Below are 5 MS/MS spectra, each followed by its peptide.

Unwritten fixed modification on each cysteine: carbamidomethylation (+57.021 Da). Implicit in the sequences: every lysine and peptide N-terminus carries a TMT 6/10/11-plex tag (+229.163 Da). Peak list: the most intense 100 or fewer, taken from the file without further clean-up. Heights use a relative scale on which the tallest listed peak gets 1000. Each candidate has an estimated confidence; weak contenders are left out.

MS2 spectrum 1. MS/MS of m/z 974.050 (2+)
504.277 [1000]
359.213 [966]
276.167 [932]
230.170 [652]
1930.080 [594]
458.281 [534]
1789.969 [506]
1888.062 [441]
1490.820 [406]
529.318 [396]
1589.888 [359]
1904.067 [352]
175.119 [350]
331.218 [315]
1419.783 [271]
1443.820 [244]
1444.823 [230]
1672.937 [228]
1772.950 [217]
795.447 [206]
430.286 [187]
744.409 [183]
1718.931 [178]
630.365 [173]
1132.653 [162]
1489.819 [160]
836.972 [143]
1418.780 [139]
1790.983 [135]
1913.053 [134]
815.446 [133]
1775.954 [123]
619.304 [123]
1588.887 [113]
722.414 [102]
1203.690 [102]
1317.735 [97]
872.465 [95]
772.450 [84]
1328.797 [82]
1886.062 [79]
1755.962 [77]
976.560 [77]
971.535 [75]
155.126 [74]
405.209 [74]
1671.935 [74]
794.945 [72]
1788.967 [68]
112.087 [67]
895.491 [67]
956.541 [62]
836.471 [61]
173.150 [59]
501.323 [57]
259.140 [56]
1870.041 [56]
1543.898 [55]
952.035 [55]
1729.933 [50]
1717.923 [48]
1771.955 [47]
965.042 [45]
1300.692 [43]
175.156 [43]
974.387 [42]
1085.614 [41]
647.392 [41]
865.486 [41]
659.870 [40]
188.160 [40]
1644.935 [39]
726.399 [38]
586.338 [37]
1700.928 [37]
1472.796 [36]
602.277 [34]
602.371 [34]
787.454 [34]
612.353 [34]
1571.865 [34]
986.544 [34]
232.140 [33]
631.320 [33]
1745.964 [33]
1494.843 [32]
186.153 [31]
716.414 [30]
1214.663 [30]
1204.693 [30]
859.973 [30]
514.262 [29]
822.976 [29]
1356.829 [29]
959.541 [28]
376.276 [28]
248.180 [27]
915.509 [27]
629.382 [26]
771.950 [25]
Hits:
#1 EVATNAGVKDVETR: very high, 99%
Molecular formula: C77[13C]8H145N21[15N]2O28 | Explained intensity: 59% | Bonds covered: 13 of 13
Marked peaks: immonium R-NH3 112.087 | y1 175.119 | intact tag 230.170 | y2-NH3 259.140 | y2 276.167 | a1 331.218 | b1 359.213 | y3 405.209 | a2 430.286 | b2 458.281 | a3 501.323 | y4 504.277 | b3 529.318 | y5-NH3 602.277 | a4 602.371 | b4-H2O 612.353 | y5 619.304 | int GVKD 629.382 | b4 630.365 | a5 716.414 | b10++ 722.414 | b5-H2O 726.399 | b5 744.409 | b11++ 771.950 | a6 787.454 | y13++ 794.945 | b6 815.446 | b12++ 836.471 | b7 872.465 | y6-NH3 959.541 | p-H2O++ 965.042 | b8 971.535 | y6 976.560 | y8 1132.653 | y9 1203.690 | y9 M+1 1204.693 | y10 1317.735 | b9 1328.797 | y11 1418.780 | b10 1443.820 | b10 M+1 1444.823 | y12-NH3 1472.796 | y12 1489.819 | y13-NH3 1571.865 | y13 1588.887 | b12 1671.935 | b13-NH3 1755.962

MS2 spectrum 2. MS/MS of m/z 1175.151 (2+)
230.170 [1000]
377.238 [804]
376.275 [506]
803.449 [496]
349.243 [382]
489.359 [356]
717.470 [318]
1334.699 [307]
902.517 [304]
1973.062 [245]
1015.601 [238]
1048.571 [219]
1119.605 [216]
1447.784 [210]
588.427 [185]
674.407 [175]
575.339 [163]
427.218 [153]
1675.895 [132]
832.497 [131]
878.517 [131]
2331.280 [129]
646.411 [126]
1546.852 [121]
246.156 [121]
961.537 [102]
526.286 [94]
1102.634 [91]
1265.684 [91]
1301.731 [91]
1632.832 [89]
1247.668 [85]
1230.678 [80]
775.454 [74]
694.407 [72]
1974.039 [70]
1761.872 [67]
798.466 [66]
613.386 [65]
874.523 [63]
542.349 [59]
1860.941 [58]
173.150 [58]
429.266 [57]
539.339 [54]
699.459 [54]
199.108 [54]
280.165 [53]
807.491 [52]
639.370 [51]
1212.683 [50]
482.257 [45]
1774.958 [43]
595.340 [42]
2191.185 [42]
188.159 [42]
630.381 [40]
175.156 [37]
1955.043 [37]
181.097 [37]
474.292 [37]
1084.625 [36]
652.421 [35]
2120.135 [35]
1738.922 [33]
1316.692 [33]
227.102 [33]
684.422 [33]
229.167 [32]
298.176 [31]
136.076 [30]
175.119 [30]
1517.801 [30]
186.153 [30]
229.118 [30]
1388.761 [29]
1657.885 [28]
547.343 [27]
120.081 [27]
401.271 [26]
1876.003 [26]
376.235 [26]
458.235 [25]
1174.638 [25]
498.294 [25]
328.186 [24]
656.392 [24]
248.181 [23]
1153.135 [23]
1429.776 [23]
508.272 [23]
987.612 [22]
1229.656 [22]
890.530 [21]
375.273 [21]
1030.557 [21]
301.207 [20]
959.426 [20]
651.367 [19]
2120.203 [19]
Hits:
#1 FPTVEVLSQASEDEVLK: very high, 99%
Molecular formula: C100[13C]8H175N21[15N]2O34 | Explained intensity: 82% | Bonds covered: 16 of 16
Marked peaks: immonium F 120.081 | int PT-H2O 181.097 | int PT 199.108 | int VE 229.118 | intact tag 230.170 | int PTV-H2O 280.165 | int PTV 298.176 | int VEV 328.186 | a1 349.243 | y1 376.275 | b1 377.238 | int PTVE 427.218 | b2 474.292 | y2 489.359 | int PTVEV 526.286 | a3 547.343 | b3 575.339 | y3 588.427 | int PTVEVL 639.370 | a4 646.411 | b4-H2O 656.392 | b4 674.407 | y4-H2O 699.459 | y4 717.470 | a5 775.454 | b5 803.449 | y5 832.497 | a6 874.523 | b6 902.517 | y6 961.537 | a7 987.612 | b7 1015.601 | y7-H2O 1030.557 | y7 1048.571 | b8-H2O 1084.625 | b8 1102.634 | y8 1119.605 | b9-H2O 1212.683 | y9-H2O 1229.656 | y9 1247.668 | b10 1301.731 | y10-H2O 1316.692 | y10 1334.699 | b11 1388.761 | y11-H2O 1429.776 | y11 1447.784 | b12 1517.801 | y12 1546.852 | b13 1632.832 | y13-H2O 1657.885 | y13 1675.895 | b14 1761.872 | y14 1774.958 | b15 1860.941 | y15 1876.003 | y16-H2O 1955.043 | y16 1973.062 | b16 1974.039

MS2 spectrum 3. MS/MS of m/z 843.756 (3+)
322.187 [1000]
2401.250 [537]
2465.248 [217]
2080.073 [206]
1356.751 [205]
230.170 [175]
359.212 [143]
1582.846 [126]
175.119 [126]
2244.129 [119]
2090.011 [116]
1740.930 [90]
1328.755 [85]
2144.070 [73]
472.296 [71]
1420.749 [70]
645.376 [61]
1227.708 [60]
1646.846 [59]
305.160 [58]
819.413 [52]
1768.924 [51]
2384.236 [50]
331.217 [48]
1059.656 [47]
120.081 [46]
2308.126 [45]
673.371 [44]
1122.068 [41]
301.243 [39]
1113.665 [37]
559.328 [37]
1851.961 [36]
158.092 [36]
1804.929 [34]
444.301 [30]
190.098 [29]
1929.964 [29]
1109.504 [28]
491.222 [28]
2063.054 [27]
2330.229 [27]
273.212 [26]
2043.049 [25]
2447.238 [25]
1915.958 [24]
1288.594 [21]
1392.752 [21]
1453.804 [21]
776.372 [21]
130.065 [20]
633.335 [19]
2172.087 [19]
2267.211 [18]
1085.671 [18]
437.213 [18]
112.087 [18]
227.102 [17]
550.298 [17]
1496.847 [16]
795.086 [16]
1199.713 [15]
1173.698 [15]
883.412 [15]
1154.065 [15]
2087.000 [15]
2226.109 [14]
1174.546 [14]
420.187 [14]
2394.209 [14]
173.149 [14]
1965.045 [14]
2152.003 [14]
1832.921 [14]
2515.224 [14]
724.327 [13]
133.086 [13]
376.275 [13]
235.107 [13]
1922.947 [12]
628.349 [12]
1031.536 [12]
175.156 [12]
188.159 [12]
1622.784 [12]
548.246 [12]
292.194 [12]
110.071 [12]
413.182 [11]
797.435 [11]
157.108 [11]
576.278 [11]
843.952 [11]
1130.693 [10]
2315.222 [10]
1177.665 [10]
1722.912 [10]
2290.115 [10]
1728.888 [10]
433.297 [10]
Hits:
#1 EISNM(+15.99)KNEPEWM(+15.99)LDFR: very high, 99%
Molecular formula: C105[13C]8H175N25[15N]2O34S2 | Explained intensity: 55% | Bonds covered: 12 of 15
Marked peaks: immonium R-NH3 112.087 | immonium F 120.081 | y1-H2O 157.108 | y1-NH3 158.092 | y1 175.119 | intact tag 230.170 | y2-NH3 305.160 | y2 322.187 | a1 331.217 | b1 359.212 | int PEW 413.182 | y3-NH3 420.187 | y3 437.213 | a2 444.301 | b2 472.296 | y4 550.298 | b3 559.328 | y5-CH4SO 633.335 | a4 645.376 | b4 673.371 | y6-CH4SO 819.413 | y6 883.412 | y8 1109.504 | b6-CH4SO 1113.665 | y9-CH4SO 1174.546 | b6 1177.665 | b7-CH4SO 1227.708 | y10-CH4SO 1288.594 | b8-CH4SO 1356.751 | a8 1392.752 | b8 1420.749 | b9-CH4SO 1453.804 | b10-CH4SO 1582.846 | b10 1646.846 | b11-CH4SO 1768.924 | a11 1804.929 | b11 1832.921 | b12-CH4SO 1915.958 | b14-CH4SO 2144.070

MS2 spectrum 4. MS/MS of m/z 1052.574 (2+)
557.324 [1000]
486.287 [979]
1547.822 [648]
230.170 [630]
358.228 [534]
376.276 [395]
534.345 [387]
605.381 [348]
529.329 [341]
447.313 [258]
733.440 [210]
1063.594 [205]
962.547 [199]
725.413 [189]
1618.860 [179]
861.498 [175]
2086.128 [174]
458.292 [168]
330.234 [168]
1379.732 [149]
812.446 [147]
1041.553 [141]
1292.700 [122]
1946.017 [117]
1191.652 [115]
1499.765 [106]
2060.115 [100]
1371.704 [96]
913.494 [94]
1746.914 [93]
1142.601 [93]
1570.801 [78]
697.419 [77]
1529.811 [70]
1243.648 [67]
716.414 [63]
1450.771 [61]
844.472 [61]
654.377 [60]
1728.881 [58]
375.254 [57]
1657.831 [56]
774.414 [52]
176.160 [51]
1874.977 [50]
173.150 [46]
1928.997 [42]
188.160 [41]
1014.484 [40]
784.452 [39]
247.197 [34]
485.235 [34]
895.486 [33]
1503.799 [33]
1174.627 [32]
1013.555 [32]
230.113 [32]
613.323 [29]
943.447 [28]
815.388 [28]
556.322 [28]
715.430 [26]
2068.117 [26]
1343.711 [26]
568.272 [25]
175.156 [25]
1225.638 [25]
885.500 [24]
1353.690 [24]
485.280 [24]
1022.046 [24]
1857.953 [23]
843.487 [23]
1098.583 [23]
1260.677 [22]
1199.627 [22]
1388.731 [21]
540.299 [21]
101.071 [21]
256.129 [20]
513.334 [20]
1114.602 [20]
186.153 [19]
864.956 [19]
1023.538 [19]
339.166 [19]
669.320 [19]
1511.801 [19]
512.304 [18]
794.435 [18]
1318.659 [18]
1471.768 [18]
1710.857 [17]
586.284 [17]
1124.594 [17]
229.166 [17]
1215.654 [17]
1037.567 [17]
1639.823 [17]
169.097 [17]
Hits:
#1 QQAPASTQTTQQASAK: very high, 99%
Molecular formula: C82[13C]8H152N24[15N]2O31 | Explained intensity: 88% | Bonds covered: 15 of 15
Marked peaks: immonium Q 101.071 | int AP 169.097 | int TQ 230.113 | intact tag 230.170 | int PAS 256.129 | a1 330.234 | b1 358.228 | y1 376.276 | y2 447.313 | a2 458.292 | int PASTQ 485.235 | b2 486.287 | a3 529.329 | y3 534.345 | b3-NH3 540.299 | b3 557.324 | int PASTQT 586.284 | y4 605.381 | b4 654.377 | a5 697.419 | y5-H2O 715.430 | y5-NH3 716.414 | b5 725.413 | y5 733.440 | y13++ 774.414 | a6 784.452 | b6-H2O 794.435 | b6 812.446 | y6-H2O 843.487 | y6-NH3 844.472 | y6 861.498 | y15-H2O++ 864.956 | a7 885.500 | b7-H2O 895.486 | b7 913.494 | y7 962.547 | a8 1013.555 | b8-H2O 1023.538 | b8 1041.553 | y8 1063.594 | a9 1114.602 | b9-H2O 1124.594 | b9 1142.601 | y9-NH3 1174.627 | y9 1191.652 | a10 1215.654 | b10-H2O 1225.638 | b10 1243.648 | y10 1292.700 | a11 1343.711 | b11-H2O 1353.690 | b11 1371.704 | y11 1379.732 | y12 1450.771 | a12 1471.768 | b12 1499.765 | y13-H2O 1529.811 | y13 1547.822 | b13 1570.801 | y14 1618.860 | b14-H2O 1639.823 | b14 1657.831 | b15-H2O 1710.857 | b15 1728.881 | y15 1746.914

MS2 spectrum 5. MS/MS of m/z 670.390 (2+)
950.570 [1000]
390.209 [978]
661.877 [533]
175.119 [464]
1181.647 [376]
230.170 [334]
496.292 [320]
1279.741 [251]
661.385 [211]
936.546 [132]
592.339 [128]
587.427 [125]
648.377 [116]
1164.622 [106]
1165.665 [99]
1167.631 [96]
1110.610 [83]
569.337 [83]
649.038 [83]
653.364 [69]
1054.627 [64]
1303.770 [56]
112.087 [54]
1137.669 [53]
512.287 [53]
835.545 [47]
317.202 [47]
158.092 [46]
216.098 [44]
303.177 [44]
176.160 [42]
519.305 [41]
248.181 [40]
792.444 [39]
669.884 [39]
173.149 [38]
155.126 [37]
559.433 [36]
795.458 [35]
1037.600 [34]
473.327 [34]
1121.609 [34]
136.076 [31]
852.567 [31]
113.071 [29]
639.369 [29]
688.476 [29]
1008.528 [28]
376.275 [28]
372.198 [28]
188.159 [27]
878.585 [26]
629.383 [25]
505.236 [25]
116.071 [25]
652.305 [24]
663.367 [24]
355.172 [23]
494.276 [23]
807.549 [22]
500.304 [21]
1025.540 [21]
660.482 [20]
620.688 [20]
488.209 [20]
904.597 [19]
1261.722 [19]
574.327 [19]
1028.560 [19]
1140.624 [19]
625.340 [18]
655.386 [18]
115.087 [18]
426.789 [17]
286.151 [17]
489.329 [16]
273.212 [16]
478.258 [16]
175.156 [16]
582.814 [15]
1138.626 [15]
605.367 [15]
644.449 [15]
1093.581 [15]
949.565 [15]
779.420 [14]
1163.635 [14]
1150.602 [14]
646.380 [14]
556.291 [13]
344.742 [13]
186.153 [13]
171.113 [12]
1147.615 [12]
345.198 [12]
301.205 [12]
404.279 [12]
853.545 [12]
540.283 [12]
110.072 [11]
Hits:
#1 KTFDSQR: very high, 99%
Molecular formula: C53[13C]8H100N14[15N]2O17 | Explained intensity: 57% | Bonds covered: 6 of 6
Marked peaks: immonium R-NH3 112.087 | y1-NH3 158.092 | y1 175.119 | int SQ 216.098 | intact tag 230.170 | y2-NH3 286.151 | y2 303.177 | y3-H2O 372.198 | y3 390.209 | y4-NH3 488.209 | y4 505.236 | b5++ 519.305 | a1 559.433 | b6-H2O++ 574.327 | b1 587.427 | y5 652.305 | a2 660.482 | p-H2O++ 661.385 | p-NH3++ 661.877 | b2 688.476 | a3 807.549 | b3 835.545 | b4 950.570 | b5 1037.600 | a6 1137.669 | b6 1165.665

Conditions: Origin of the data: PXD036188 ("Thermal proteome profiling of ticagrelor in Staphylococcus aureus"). Taxonomy: Staphylococcus aureus. Digestion was done with trypsin. Measurements were performed with Q Exactive as the instrument.